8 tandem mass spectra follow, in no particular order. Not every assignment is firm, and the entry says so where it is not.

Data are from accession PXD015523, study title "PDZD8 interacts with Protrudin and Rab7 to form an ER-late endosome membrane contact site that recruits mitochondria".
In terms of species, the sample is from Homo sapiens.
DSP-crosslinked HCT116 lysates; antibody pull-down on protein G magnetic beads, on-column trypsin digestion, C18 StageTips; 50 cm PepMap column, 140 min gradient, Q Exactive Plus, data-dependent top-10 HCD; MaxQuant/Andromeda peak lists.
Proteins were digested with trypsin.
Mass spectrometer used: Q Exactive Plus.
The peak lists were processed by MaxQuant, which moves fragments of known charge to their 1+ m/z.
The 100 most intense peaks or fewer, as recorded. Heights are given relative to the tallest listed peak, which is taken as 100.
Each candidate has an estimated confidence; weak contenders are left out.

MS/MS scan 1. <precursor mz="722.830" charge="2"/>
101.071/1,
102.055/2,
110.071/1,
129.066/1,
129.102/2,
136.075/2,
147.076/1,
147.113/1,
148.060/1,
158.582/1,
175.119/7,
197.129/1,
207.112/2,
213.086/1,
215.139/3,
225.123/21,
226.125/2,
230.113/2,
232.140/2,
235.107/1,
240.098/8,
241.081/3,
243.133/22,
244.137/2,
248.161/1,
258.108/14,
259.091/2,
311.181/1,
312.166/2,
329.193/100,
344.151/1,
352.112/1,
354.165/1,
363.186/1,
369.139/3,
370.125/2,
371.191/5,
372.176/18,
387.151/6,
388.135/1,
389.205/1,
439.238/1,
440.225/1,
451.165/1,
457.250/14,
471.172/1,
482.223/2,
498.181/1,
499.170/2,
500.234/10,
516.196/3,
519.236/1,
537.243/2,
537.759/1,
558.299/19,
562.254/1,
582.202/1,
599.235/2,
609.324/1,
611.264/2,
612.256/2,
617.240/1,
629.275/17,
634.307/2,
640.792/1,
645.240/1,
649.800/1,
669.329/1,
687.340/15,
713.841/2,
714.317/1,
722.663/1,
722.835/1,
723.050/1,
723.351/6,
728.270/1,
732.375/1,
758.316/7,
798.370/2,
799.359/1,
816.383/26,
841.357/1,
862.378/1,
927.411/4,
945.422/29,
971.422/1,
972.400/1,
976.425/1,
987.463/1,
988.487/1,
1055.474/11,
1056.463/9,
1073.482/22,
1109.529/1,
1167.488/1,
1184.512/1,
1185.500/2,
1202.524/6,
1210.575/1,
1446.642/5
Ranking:
* (ac)-SLEQEEETQPGR	0.99
Molecular formula: C58H93N17O26; Residues the ladder does not order: S1-L2
Peak identities: 101.071 is imm Q; 102.055 is a1; 175.119 is y1; 215.139 is a2; 225.123 is b2-18; 226.125 is b2-18+i; 230.113 is TQ internal; 232.140 is y2; 240.098 is EQ-18 internal; 241.081 is EE-18 internal; 243.133 is b2; 244.137 is b2+i; 258.108 is EQ internal; 259.091 is EE internal; 311.181 is y3-18; 312.166 is y3-17; 329.193 is y3; 354.165 is b3-18; 369.139 is EQE-18 internal; 370.125 is EEE-18 internal; 371.191 is LEQ internal; 372.176 is b3; 387.151 is EQE internal; 388.135 is EEE internal; 439.238 is y4-18; 440.225 is y4-17; 457.250 is y4; 482.223 is b4-18; 500.234 is b4; 516.196 is EQEE internal; 537.243 is y9^2; 558.299 is y5; 611.264 is b5-18; 612.256 is b5-17; 629.275 is b5; 649.800 is y11-17^2; 669.329 is y6-18; 687.340 is y6; 714.317 is precursor-17^2; 758.316 is b6; 798.370 is y7-18; 799.359 is y7-17; 816.383 is y7; 927.411 is y8-18; 945.422 is y8; 1055.474 is y9-18; 1056.463 is y9-17; 1073.482 is y9; 1184.512 is y10-18; 1185.500 is y10-17; 1202.524 is y10

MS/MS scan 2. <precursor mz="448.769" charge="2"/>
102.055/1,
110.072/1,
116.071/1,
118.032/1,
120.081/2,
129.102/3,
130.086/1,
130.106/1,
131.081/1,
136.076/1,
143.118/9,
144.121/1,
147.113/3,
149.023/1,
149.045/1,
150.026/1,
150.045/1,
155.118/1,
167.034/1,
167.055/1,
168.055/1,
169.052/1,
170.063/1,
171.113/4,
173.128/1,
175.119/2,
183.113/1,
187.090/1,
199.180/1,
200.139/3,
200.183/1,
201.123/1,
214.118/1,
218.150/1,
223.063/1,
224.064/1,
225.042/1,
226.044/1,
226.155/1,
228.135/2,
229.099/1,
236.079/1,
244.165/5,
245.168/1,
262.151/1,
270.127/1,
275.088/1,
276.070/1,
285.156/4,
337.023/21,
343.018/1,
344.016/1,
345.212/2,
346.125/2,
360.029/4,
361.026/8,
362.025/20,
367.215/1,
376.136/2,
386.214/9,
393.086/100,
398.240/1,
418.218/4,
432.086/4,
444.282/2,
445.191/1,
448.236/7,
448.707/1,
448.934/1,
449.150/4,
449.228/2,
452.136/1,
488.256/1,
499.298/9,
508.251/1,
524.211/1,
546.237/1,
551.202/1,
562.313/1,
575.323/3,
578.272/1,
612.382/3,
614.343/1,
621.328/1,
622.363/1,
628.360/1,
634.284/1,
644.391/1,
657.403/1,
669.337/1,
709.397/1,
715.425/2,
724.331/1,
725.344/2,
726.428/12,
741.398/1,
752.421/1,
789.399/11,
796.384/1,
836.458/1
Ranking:
* AVNILPNR	0.98
Molecular formula: C39H69N13O11; Residues the ladder does not order: A1-V2, P6-N7
Peak identities: 143.118 is a2; 144.121 is a2+i; 171.113 is b2; 175.119 is y1; 285.156 is b3; 386.214 is y3; 398.240 is b4; 499.298 is y4; 612.382 is y5; 709.397 is y6-17; 726.428 is y6

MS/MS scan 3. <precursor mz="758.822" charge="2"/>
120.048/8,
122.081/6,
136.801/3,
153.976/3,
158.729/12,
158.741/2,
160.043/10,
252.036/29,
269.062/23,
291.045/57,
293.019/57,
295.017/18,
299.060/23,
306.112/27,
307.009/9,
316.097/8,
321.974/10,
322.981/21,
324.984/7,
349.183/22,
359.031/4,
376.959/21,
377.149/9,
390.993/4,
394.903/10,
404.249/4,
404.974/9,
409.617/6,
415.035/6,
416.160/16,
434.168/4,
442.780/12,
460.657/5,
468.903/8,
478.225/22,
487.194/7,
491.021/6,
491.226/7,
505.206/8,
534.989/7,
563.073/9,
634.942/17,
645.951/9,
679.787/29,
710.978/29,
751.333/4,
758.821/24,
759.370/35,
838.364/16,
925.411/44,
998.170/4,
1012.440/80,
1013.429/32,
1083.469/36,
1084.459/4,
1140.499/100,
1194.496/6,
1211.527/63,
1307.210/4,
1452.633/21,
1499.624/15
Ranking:
* MSSQSSSLSEAC(cam)SR	0.60
Peak identities: 306.112 is b3; 416.160 is b4-18; 434.168 is b4; 758.821 is precursor^2; 1083.469 is y10; 1194.496 is y11-17; 1211.527 is y11

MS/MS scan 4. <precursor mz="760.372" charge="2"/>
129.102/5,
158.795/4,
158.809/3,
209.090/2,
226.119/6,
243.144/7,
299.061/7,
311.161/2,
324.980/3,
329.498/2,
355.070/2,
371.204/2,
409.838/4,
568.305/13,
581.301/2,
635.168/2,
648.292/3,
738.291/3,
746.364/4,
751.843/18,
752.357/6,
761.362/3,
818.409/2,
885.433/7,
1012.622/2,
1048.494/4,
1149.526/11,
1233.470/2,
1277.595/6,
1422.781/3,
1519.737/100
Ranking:
* NKC(cam)QLM(ox)ASVTSHK	0.90
Molecular formula: C61H106N20O21S2; Residues the ladder does not order: N1-K2, C3-V9, S11-K13
Peak identities: 129.102 is y1-18; 226.119 is b2-17; 243.144 is b2; 371.204 is y3; 751.843 is precursor-17^2; 1048.494 is b9; 1149.526 is b10; 1277.595 is y11; 1519.737 is precursor

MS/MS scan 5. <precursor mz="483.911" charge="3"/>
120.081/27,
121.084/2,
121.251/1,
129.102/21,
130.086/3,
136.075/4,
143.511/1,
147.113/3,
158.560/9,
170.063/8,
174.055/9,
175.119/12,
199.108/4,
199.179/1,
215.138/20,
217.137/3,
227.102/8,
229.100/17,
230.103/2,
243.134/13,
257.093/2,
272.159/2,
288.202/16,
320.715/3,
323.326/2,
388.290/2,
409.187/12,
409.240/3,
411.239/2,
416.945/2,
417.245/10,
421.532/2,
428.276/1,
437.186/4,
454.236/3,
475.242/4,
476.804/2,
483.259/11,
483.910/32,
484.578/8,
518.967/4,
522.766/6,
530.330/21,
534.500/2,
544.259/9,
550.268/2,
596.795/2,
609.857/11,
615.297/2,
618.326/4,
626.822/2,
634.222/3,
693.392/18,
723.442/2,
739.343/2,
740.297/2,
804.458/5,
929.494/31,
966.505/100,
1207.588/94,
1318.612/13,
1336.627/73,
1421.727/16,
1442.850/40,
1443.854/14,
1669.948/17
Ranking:
* IEYDC(cam)ELVPRR	0.99
Molecular formula: C62H100N18O20S; Residues the ladder does not order: C5-E6, L7-V8, P9-R10
Peak identities: 136.075 is imm Y; 175.119 is y1; 215.138 is a2; 243.134 is b2; 320.715 is y5^2; 411.239 is y3-17; 428.276 is y3; 483.910 is precursor^3; 522.766 is y8^2; 929.494 is y7; 1207.588 is y9; 1318.612 is y10-18; 1336.627 is y10

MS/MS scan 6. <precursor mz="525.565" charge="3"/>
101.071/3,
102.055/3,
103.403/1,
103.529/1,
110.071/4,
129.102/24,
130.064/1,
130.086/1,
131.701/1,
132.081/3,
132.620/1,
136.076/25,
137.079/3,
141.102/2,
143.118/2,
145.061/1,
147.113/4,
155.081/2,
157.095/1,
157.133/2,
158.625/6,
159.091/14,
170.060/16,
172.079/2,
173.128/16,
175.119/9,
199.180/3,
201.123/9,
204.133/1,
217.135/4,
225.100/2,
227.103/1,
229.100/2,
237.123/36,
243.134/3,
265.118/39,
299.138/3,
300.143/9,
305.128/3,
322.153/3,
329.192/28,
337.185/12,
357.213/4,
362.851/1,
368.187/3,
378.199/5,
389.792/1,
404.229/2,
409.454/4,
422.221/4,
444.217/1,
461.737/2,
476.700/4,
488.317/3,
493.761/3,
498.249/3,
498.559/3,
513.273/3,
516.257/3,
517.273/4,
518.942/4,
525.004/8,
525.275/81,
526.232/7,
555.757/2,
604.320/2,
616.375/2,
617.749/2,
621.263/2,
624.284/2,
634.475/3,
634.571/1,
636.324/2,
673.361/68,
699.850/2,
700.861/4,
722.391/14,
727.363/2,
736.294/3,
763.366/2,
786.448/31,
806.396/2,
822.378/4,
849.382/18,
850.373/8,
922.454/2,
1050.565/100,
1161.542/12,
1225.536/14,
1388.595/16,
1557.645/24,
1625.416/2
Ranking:
* WYDLM(ox)DNKDKGSS	0.90
Molecular formula: C67H99N17O25S; Residues the ladder does not order: L4-D6, N7-D9, K10-S13
Peak identities: 136.076 is imm Y; 137.079 is imm Y+i; 159.091 is imm W; 322.153 is a2; 368.187 is y7^2; 378.199 is y4; 555.757 is y10^2; 1161.542 is y11-64; 1225.536 is y11; 1388.595 is y12

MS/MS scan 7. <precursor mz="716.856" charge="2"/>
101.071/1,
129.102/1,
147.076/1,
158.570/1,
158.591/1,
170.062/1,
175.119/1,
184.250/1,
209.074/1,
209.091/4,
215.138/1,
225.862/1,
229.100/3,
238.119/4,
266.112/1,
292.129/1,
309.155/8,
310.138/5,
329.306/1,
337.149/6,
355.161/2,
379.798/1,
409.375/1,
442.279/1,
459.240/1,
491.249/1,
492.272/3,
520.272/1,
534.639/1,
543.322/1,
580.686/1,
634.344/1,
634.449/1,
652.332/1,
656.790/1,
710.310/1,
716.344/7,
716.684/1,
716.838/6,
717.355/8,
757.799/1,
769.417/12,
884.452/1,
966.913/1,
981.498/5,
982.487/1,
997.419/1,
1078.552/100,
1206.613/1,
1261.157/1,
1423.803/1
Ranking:
* EPGAPPDPETPAVR	0.60
Peak identities: 175.119 is y1; 209.091 is b2-18; 266.112 is b3-18; 310.138 is PPD internal; 337.149 is b4-18; 355.161 is b4; 442.279 is y4; 491.249 is y9^2; 543.322 is y5; 652.332 is y13^2; 769.417 is y7; 884.452 is y8; 981.498 is y9; 1078.552 is y10; 1206.613 is y12

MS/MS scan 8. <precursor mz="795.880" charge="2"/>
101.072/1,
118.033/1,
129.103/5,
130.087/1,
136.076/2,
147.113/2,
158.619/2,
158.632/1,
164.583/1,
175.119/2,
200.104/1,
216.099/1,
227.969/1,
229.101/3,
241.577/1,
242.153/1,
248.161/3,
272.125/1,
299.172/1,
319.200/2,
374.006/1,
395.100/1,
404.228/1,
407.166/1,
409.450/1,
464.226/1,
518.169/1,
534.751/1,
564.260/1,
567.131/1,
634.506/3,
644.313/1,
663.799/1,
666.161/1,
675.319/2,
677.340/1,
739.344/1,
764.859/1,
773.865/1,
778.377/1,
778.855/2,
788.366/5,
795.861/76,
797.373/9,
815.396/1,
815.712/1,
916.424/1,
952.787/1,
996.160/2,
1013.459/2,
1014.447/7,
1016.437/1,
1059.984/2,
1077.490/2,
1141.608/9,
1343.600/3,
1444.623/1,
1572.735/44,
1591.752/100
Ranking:
* KPSGSGDQSKPNC(cam)TK	0.60
Peak identities: 101.072 is imm Q; 129.103 is y1-18; 130.087 is y1-17; 147.113 is y1; 248.161 is y2; 663.799 is b13-17^2; 739.344 is b8-18; 1077.490 is y9; 1343.600 is b13; 1444.623 is b14